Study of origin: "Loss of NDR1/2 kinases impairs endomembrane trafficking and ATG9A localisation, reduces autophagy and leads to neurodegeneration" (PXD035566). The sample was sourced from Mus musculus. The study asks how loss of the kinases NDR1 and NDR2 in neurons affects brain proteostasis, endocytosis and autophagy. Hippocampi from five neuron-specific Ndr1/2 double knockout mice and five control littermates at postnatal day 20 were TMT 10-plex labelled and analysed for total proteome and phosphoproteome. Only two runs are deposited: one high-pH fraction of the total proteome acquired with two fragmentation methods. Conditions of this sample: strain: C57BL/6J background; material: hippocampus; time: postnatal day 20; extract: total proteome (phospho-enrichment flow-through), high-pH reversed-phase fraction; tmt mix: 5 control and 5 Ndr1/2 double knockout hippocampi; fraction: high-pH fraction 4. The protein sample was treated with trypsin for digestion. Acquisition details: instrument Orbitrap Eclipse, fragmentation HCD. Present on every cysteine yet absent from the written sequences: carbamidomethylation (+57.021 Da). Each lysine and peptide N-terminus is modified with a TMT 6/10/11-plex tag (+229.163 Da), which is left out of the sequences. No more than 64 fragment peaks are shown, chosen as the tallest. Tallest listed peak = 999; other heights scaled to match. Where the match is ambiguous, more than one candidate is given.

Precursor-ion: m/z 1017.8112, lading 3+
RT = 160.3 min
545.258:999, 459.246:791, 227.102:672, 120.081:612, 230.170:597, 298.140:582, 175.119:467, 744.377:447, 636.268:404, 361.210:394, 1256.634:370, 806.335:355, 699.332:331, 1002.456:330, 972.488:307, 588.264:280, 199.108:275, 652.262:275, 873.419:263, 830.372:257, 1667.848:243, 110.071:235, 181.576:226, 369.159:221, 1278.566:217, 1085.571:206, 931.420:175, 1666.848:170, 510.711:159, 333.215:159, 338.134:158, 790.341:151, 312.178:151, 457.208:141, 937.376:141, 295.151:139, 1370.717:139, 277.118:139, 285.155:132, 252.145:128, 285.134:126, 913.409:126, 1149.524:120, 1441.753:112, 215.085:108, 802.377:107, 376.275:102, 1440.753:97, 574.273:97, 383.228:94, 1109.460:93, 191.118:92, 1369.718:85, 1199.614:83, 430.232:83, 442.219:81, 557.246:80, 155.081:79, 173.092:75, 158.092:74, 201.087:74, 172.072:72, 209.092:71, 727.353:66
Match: MCDPGM(+15.99)TAFEPEALGNLVEGLDFHR
Assignment confidence: 0.99
PTMs: oxidation on M6
Elemental formula: C129[13C]4H204N33[15N]O42S3
Calculated monoisotopic mass: 3050.4139 Da
Precursor mass error: -0.7 ppm
Organism: Mus musculus
Order taken from the database: C2-D3, P4-G5, T7-A8, F9-E10, P11-E12, G20-L21
Fragment matches:
110.071: imm H
120.081: imm F
155.081: PG internal
158.092: y1-NH3
172.072: GN internal
173.092: TA internal
175.119: y1
199.108: EP-CO internal
201.087: EA internal
209.092: EP-H2O internal
227.102: EP internal
230.170: tag ion
277.118: FE internal
285.134: FH internal
285.155: LGN internal
295.151: y2-NH3
298.140: PEA internal
312.178: y2
333.215: a1
361.210: b1
442.219: y3-NH3
459.246: y3
557.246: y4-NH3
574.273: y4
636.268: b3
727.353: y6-NH3
744.377: y6
790.341: b5
873.419: y7
937.376: b6
972.488: y8
1085.571: y9
1109.460: b8
1199.614: y10
1256.634: y11
1369.718: y12
1370.717: y12 isotope
1440.753: y13
1441.753: y13 isotope
1666.848: y15
1667.848: y15 isotope